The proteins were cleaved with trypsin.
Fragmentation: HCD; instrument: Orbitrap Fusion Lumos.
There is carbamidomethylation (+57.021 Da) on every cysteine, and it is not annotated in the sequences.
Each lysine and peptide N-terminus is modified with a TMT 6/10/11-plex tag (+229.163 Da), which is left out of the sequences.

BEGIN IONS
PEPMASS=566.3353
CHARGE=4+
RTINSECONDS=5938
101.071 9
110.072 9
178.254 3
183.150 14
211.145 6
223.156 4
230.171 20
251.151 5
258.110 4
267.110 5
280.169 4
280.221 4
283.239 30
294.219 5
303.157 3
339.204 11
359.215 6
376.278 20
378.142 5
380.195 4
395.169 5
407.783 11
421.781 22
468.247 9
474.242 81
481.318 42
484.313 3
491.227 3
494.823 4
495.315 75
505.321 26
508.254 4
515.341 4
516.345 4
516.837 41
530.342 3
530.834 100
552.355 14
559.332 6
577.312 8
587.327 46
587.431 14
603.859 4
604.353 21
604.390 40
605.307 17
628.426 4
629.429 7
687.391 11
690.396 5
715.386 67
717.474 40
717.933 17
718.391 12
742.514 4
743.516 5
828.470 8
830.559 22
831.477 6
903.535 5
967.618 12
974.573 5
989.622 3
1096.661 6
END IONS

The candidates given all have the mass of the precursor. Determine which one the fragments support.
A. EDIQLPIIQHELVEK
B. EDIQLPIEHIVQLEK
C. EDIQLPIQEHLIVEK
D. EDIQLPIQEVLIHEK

Candidate C, EDIQLPIQEHLIVEK.

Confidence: confident, 99%
Peak labels:
imm Q: 101.071
imm H: 110.072
internal LP-CO: 183.150
internal LP: 211.145
internal HL-CO: 223.156
cleaved tag: 230.171
internal HL: 251.151
internal QE: 258.110
internal EH: 267.110
internal QLP: 339.204
b1: 359.215
y1: 376.278
internal EHL: 380.195
internal QEH: 395.169
internal PIQE: 468.247
b2: 474.242
y6 2+: 484.313
y2: 505.321
internal IQEH: 508.254
b3: 587.327
y8-H2O 2+: 603.859
y8-NH3 2+: 604.353
y3: 604.390
internal PIQEH: 605.307
a4: 687.391
b4: 715.386
y4: 717.474
y10 2+: 717.933
internal PIQEHL: 718.391
b5: 828.470
y5: 830.559
y6: 967.618
y7: 1096.661